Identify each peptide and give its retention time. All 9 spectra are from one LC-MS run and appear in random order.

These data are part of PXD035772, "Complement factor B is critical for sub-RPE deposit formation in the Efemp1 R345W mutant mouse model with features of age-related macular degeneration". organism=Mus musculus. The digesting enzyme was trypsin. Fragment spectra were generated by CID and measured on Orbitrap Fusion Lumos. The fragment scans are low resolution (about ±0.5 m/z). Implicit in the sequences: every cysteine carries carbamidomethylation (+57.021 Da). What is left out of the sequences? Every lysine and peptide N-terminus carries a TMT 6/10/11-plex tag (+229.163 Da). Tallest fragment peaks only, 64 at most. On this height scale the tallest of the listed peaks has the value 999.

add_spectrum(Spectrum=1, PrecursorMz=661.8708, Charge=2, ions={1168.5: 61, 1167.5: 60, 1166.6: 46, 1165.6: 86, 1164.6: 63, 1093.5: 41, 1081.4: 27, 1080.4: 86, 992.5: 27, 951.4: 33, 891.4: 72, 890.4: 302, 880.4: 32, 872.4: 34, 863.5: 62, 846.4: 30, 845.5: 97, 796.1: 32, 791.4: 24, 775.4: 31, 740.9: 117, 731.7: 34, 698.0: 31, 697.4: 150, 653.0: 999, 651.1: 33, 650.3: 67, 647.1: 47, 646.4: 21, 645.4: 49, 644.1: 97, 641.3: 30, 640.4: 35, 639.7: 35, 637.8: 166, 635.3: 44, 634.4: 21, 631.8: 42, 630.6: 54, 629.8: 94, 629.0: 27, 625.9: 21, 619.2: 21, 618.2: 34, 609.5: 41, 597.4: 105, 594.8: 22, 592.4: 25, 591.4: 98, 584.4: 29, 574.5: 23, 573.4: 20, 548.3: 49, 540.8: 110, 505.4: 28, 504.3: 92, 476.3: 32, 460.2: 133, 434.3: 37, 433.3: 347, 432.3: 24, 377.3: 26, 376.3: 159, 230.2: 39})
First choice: M[Oxidation]TISPDGK
Confidence: near certain
Peak labels: [(376.3, "y1"), (377.3, "b1"), (433.3, "y2"), (434.3, "y2 isotope"), (460.2, "b2-H2O"), (548.3, "y3"), (573.4, "b3-H2O"), (591.4, "b3"), (592.4, "b3 isotope"), (645.4, "y4"), (646.4, "y4 isotope"), (653.0, "parent-H2O 2+"), (775.4, "b5"), (845.5, "y6"), (846.4, "y6 isotope"), (872.4, "b6-H2O"), (890.4, "b6"), (891.4, "b6 isotope")]
tR = 100.3 min

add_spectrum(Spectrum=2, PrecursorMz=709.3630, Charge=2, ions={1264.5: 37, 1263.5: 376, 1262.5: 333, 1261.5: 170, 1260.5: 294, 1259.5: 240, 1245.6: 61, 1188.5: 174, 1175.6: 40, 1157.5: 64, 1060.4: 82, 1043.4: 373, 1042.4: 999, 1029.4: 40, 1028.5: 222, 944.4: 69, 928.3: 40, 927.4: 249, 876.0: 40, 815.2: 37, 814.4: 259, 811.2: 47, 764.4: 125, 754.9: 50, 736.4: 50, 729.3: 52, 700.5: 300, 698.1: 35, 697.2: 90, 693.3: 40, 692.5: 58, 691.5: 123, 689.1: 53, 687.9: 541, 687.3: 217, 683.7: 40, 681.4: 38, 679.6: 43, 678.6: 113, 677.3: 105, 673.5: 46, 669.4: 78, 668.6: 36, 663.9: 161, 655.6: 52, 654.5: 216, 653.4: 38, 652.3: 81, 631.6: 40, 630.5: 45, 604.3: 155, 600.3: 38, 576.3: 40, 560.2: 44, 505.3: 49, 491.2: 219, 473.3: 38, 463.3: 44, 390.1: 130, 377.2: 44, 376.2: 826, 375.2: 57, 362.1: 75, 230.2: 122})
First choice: CTLCYDK
Confidence: near certain
Peak labels: [(362.1, "a1"), (376.2, "y1"), (377.2, "y1 isotope"), (390.1, "b1"), (463.3, "a2"), (491.2, "b2 or y2"), (576.3, "a3"), (604.3, "b3"), (654.5, "y3"), (655.6, "y3 isotope"), (700.5, "parent-H2O 2+"), (736.4, "a4"), (764.4, "b4"), (814.4, "y4"), (815.2, "y4 isotope"), (927.4, "y5 or b5"), (1028.5, "y6"), (1029.4, "y6 isotope"), (1042.4, "b6"), (1043.4, "b6 isotope")]
tR = 75.2 min

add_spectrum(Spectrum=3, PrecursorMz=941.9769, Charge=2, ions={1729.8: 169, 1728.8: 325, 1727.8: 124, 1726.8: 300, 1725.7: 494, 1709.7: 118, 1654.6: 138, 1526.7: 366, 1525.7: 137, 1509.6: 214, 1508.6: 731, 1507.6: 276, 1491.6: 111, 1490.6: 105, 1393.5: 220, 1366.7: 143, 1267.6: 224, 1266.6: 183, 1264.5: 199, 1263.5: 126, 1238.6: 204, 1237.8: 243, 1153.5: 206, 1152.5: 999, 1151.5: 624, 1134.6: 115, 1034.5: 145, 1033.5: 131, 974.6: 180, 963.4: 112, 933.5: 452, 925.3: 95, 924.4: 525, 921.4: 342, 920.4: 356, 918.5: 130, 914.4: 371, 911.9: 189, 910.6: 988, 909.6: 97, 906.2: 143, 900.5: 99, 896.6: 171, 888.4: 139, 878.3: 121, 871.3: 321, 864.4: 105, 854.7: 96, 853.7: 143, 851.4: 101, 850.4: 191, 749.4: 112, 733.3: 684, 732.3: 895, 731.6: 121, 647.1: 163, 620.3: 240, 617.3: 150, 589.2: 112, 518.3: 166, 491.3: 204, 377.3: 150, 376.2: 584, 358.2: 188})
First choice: QCVDSTLTEEDK
Confidence: near certain
Peak labels: [(358.2, "b1"), (376.2, "y1"), (377.3, "y1 isotope"), (491.3, "y2"), (518.3, "b2"), (589.2, "a3"), (617.3, "b3"), (620.3, "y3"), (732.3, "b4"), (749.4, "y4"), (850.4, "y5"), (851.4, "y5 isotope"), (920.4, "b6"), (963.4, "y6"), (1033.5, "b7"), (1134.6, "b8"), (1151.5, "y8"), (1263.5, "b9"), (1266.6, "y9"), (1490.6, "b11-NH3"), (1491.6, "b11-NH3 isotope"), (1507.6, "b11"), (1525.7, "y11")]
tR = 80.7 min

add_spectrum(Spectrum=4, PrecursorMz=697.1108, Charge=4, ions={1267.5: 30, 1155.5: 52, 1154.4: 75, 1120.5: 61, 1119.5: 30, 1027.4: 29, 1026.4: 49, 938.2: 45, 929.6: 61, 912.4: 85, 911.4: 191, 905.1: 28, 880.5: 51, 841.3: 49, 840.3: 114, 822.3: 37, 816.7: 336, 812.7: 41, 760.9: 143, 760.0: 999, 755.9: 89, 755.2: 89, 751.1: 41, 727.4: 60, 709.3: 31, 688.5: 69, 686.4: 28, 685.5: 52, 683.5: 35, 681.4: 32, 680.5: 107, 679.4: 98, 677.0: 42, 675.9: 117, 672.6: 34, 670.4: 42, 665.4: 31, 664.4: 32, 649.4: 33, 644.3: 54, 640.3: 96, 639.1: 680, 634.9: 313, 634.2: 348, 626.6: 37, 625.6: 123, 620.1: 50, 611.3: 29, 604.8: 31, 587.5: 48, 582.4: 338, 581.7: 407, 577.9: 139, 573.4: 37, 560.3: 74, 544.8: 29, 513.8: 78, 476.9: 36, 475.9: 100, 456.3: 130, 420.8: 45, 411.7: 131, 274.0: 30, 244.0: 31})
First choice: SCYSLADQLELNPDFSRPSK
Confidence: near certain
Peak labels: [(456.3, "b6 2+"), (475.9, "y6 2+"), (560.3, "y3"), (577.9, "b8 2+"), (581.7, "y8 2+"), (625.6, "y14 3+"), (634.2, "b9 2+"), (639.1, "y9 2+"), (709.3, "b4-H2O"), (727.4, "b4"), (755.2, "b11 2+"), (760.0, "y11 2+"), (816.7, "y12 2+"), (822.3, "b5-H2O"), (840.3, "b5"), (841.3, "b5 isotope"), (880.5, "y13 2+"), (911.4, "b6"), (912.4, "b6 isotope"), (938.2, "y14 2+"), (1154.4, "b8"), (1155.5, "b8 isotope"), (1267.5, "b9")]
tR = 168.2 min

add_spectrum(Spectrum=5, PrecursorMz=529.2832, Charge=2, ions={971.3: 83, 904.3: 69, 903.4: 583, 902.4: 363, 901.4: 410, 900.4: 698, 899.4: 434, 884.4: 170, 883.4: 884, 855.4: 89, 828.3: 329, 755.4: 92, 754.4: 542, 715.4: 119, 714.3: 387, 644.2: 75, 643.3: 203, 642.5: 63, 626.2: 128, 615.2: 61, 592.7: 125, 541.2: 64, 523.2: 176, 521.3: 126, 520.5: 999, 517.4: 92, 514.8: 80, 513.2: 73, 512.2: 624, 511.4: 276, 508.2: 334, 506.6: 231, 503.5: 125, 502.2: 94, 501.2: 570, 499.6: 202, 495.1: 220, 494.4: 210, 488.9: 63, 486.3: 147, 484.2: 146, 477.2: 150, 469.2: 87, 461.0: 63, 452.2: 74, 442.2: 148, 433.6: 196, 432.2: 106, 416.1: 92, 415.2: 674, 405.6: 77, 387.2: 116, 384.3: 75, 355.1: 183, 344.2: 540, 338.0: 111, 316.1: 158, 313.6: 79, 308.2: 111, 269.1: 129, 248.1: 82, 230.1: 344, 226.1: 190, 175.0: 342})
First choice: NANPQER
Confidence: very likely
Peak labels: [(175.0, "y1"), (316.1, "a1"), (344.2, "b1"), (387.2, "a2"), (415.2, "b2"), (416.1, "b2 isotope"), (432.2, "y3"), (501.2, "a3"), (512.2, "b3-NH3 or y4-NH3"), (520.5, "parent-H2O 2+"), (626.2, "b4 or y5-NH3"), (643.3, "y5"), (644.2, "y5 isotope"), (714.3, "y6"), (715.4, "y6 isotope"), (754.4, "b5"), (755.4, "b5 isotope"), (855.4, "a6"), (883.4, "b6"), (884.4, "b6 isotope")]
tR = 9.0 min

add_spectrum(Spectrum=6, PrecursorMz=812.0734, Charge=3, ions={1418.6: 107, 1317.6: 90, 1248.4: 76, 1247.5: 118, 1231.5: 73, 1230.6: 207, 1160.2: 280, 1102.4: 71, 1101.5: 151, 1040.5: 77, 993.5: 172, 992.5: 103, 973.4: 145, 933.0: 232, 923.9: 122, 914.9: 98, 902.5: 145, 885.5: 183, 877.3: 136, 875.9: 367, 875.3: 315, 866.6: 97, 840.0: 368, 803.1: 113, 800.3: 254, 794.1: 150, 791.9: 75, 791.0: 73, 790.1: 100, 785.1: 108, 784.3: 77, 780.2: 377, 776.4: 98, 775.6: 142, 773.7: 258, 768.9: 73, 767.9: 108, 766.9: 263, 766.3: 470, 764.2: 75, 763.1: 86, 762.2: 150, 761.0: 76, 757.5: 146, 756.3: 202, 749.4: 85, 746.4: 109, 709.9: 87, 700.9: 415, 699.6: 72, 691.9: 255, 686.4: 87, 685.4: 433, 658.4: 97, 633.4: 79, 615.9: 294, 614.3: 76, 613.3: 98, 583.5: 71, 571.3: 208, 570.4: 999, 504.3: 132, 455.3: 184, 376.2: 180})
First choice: LSEVDEAQESTMEADPKP
Confidence: near certain
Peak labels: [(455.3, "y2-H2O"), (570.4, "y3"), (571.3, "y3 isotope"), (615.9, "b9 2+"), (658.4, "b4"), (685.4, "y4"), (686.4, "y4 isotope"), (700.9, "b11-H2O 2+"), (709.9, "b11 2+"), (756.3, "y5"), (766.3, "b12-H2O 2+"), (766.9, "y12 2+"), (775.6, "b12 2+"), (840.0, "b13 2+"), (866.6, "b14-H2O 2+"), (875.9, "b14 2+"), (885.5, "y6"), (902.5, "b6"), (923.9, "b15-H2O 2+"), (933.0, "b15 2+"), (973.4, "b7"), (1101.5, "b8"), (1102.4, "b8 isotope"), (1160.2, "b17 2+"), (1230.6, "b9"), (1231.5, "b9 isotope"), (1317.6, "b10"), (1418.6, "b11")]
tR = 131.4 min

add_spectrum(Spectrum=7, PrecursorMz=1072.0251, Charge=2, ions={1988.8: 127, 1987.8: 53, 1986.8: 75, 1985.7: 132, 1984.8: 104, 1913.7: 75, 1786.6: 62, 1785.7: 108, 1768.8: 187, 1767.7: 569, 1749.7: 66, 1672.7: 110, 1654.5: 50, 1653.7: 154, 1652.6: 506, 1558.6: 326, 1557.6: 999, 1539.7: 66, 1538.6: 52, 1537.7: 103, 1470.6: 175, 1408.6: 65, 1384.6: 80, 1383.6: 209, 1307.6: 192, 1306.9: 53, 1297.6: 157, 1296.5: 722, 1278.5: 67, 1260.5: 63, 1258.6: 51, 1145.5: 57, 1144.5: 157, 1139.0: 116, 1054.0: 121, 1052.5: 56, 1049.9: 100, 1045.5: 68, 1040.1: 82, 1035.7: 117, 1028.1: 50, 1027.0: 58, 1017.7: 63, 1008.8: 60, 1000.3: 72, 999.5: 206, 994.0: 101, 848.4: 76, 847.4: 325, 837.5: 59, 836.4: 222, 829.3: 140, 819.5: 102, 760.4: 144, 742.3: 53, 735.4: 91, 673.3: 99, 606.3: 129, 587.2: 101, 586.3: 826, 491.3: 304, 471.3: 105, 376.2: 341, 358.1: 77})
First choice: GALDSSSPEAYTEDDK
Confidence: near certain
Peak labels: [(358.1, "b2"), (376.2, "y1"), (471.3, "b3"), (491.3, "y2"), (586.3, "b4"), (587.2, "b4 isotope"), (606.3, "y3"), (673.3, "b5"), (735.4, "y4"), (742.3, "b6-H2O"), (760.4, "b6"), (819.5, "a7"), (829.3, "b7-H2O"), (836.4, "y5"), (837.5, "y5 isotope"), (847.4, "b7"), (848.4, "b7 isotope"), (999.5, "y6"), (1000.3, "y6 isotope"), (1045.5, "a9"), (1052.5, "y7-H2O"), (1144.5, "b10"), (1145.5, "b10 isotope"), (1278.5, "y9-H2O"), (1296.5, "y9"), (1297.6, "y9 isotope"), (1307.6, "b11"), (1383.6, "y10"), (1384.6, "y10 isotope"), (1408.6, "b12"), (1470.6, "y11"), (1537.7, "b13"), (1538.6, "b13 isotope"), (1539.7, "y12-H2O"), (1557.6, "y12"), (1558.6, "y12 isotope"), (1652.6, "b14"), (1653.7, "b14 isotope"), (1672.7, "y13"), (1749.7, "b15-H2O"), (1767.7, "b15"), (1785.7, "y14"), (1786.6, "y14 isotope")]
tR = 96.3 min

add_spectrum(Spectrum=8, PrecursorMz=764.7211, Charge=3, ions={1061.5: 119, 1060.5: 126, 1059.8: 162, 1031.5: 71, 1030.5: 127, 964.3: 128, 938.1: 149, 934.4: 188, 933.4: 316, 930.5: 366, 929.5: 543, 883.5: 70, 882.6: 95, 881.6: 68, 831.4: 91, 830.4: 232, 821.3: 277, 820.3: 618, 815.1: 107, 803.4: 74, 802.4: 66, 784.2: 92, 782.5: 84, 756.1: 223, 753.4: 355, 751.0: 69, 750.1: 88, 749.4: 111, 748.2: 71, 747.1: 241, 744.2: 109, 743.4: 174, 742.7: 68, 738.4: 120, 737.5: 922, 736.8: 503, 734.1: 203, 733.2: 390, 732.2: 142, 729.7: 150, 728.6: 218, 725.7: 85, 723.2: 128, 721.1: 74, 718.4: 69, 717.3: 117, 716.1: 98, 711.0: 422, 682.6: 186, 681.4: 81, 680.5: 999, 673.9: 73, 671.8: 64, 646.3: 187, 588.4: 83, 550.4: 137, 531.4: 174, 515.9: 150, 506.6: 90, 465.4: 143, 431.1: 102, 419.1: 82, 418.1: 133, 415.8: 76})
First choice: TQEELVTSNQLSSDLNER
Confidence: near certain
Peak labels: [(418.1, "y3"), (531.4, "y9 2+ or y4"), (588.4, "y10 2+"), (646.3, "y5"), (680.5, "b10 2+"), (682.6, "y12 2+"), (717.3, "b4"), (718.4, "b4 isotope"), (733.2, "y6"), (734.1, "y6 isotope"), (736.8, "b11 2+"), (803.4, "y7-NH3"), (820.3, "y7"), (821.3, "y7 isotope"), (830.4, "b5"), (831.4, "b5 isotope"), (881.6, "b14 2+"), (929.5, "b6"), (930.5, "b6 isotope"), (933.4, "y8"), (934.4, "y8 isotope"), (938.1, "b15 2+"), (1030.5, "b7"), (1031.5, "b7 isotope"), (1059.8, "b17 2+")]
tR = 123.7 min

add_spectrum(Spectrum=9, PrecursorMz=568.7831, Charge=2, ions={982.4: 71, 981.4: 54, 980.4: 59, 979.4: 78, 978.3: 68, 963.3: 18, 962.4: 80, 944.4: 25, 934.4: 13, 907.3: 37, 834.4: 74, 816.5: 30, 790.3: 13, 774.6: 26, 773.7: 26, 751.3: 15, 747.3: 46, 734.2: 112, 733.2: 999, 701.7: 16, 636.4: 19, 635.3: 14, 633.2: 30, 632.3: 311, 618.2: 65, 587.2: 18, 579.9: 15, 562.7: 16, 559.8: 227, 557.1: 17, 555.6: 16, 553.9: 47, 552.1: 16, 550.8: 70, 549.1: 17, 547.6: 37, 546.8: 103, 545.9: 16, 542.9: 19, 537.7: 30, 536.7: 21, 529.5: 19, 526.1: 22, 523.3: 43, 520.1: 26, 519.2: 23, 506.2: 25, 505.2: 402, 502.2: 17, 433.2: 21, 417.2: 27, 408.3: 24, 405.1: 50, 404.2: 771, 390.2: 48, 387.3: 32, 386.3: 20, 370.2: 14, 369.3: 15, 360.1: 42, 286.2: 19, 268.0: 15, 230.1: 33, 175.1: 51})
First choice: CDLDTQR
Confidence: near certain
Peak labels: [(175.1, "y1"), (390.2, "b1"), (404.2, "y3"), (405.1, "y3 isotope"), (505.2, "b2"), (506.2, "b2 isotope"), (519.2, "y4"), (559.8, "parent-H2O 2+"), (618.2, "b3"), (632.3, "y5"), (633.2, "y5 isotope"), (733.2, "b4"), (734.2, "b4 isotope"), (747.3, "y6"), (816.5, "b5-H2O"), (834.4, "b5"), (944.4, "b6-H2O"), (962.4, "b6"), (963.3, "b6 isotope")]
tR = 20.8 min